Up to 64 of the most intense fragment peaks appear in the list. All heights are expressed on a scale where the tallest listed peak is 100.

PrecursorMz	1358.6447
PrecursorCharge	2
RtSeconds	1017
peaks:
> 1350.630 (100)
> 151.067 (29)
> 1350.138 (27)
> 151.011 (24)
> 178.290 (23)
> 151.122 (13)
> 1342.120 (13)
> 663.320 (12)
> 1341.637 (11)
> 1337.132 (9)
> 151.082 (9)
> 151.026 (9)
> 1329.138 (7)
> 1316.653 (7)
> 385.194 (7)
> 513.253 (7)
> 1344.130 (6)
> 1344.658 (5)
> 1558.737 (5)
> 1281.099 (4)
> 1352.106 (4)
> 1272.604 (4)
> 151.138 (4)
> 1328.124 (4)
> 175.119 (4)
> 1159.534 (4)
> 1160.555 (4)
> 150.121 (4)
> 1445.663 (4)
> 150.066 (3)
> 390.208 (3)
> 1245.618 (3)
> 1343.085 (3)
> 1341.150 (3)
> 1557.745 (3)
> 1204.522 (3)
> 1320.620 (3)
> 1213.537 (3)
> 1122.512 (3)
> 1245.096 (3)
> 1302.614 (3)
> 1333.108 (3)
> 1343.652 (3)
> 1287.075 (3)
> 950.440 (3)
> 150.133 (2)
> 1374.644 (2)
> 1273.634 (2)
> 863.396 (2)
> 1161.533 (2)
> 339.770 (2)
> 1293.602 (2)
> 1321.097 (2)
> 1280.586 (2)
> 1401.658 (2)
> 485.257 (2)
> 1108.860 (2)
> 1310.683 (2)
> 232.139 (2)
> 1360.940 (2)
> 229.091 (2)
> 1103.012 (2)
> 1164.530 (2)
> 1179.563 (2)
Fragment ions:
175.119 → y1
229.091 → b2
232.139 → y2
385.194 → b3
390.208 → y4
485.257 → a4
513.253 → b4
663.320 → y6
863.396 → y8
950.440 → y9
1159.534 → b10
1161.533 → y11-18
1343.652 → b12
1350.138 → precursor-17(2+)
1557.745 → y15
1558.737 → y15 iso1
Call: NNRQPYAVSELAGHQTSAESWGTGR
Estimated confidence: 90%
Precursor mass error: -0.0 ppm
Backbone bonds with an ion: 11 of 24
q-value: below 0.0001
Source protein: Large ribosomal subunit protein uL4 (Rpl4, Q9D8E6)
Stretches of unproven order: P5-E10, L11-A12, G13-T16, A18-E19, S20-W21, G22-T23

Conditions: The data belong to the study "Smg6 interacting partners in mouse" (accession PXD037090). Sample: Mus musculus. The protease here was trypsin. Fragment spectra were generated by HCD and measured on LTQ Orbitrap Elite.